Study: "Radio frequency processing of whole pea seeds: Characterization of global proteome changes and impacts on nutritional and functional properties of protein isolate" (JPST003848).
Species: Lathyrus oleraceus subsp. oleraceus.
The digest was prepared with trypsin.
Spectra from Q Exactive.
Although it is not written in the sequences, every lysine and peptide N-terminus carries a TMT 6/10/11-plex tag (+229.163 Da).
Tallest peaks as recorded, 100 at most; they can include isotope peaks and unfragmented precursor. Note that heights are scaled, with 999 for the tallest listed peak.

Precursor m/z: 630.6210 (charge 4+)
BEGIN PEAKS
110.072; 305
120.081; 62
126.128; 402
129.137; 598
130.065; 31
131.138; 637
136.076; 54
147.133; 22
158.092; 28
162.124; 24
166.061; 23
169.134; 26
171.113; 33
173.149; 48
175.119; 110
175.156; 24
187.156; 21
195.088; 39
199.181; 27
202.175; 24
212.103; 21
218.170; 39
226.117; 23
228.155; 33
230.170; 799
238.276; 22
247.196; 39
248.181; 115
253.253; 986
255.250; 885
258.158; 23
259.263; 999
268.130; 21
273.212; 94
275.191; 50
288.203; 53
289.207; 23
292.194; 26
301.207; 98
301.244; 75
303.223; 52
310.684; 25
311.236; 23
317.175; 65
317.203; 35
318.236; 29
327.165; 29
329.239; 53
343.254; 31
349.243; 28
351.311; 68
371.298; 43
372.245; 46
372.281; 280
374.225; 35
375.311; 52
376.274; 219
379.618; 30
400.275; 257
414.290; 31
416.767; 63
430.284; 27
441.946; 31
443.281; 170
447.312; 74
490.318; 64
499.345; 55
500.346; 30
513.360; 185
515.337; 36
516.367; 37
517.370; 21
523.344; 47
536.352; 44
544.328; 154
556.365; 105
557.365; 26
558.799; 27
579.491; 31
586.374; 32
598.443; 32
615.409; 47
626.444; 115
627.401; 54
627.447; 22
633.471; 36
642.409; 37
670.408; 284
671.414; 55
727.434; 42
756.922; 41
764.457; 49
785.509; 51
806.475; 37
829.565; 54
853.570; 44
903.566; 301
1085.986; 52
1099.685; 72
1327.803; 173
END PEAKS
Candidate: SKGTAPVIDVTQHGFFK, 99%
Mods: only the fixed ones; Share of listed intensity explained: 38%; Bonds covered: 10 of 16; Protein match: 60S ribosomal protein L27a-3 (KIW84_023057, A0A9D5B606); Species: Pisum sativum; Neutral mass: 2518.455 Da; Residues whose order the peaks leave open: K2-T4, P6-V7, I8-D9, V10-T11, Q12-H13
Matched peaks:
- imm(H), 110.07
- imm(F), 120.08
- reporter, 126.13
- reporter, 129.14
- reporter, 131.14
- cleaved tag, 230.17
- b1, 317.20
- y1, 376.27
- b4(2+), 416.77
- b5-H2O(2+), 443.28
- y2, 523.34
- y3, 670.41
- y3+i, 671.41
- y4, 727.43
- b11(2+), 764.46
- b5, 903.57
- b7, 1099.69
- b9, 1327.80